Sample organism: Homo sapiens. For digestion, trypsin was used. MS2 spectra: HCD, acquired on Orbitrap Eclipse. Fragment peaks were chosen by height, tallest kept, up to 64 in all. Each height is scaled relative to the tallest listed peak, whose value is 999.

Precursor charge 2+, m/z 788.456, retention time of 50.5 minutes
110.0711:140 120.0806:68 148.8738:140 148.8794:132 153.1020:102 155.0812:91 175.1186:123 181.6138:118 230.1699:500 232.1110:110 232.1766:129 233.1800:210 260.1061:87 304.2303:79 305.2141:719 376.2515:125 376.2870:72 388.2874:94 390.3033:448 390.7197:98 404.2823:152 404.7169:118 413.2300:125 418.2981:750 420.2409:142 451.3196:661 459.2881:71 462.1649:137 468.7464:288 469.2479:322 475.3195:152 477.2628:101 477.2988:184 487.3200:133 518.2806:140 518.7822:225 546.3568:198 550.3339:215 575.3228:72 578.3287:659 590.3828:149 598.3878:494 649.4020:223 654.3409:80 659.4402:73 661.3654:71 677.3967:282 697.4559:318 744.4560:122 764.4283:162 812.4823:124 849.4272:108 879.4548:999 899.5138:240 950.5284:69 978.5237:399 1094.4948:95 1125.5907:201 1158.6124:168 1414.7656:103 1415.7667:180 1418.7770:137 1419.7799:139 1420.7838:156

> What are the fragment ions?
451.32 y1 +K[TMTpro], 598.39 y2 +F, 697.46 y3 +V, 812.48 y4 +D, 899.51 y5 +S, 1158.61 y7 +C[Carbamidomethyl]V, 418.30 b1 +[TMTpro]-L, 578.33 b2 +C[Carbamidomethyl], 677.40 b3 +V, 764.43 b4 +S, 879.45 b5 +D, 978.52 b6 +V, 1125.59 b7 +F, 390.30 a1, 550.33 a2, 649.40 a3, 950.53 a6, 232.11 internal-C[Carbamidomethyl]V-CO, 260.11 internal-C[Carbamidomethyl]V, 462.16 internal-C[Carbamidomethyl]VSD, 120.08 immonium F, 305.21 intact tag

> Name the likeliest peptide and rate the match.
[TMTpro]-LC[Carbamidomethyl]VSDVFK[TMTpro]
Match probability: 99%

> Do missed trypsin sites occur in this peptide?
There are none.

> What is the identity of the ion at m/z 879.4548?
m/z 879.4548 is b5: the first 5 residues (LCVSD), charge 1+.

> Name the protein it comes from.
HBS1-like protein (HBS1L, Q9Y450), residues 490 to 497.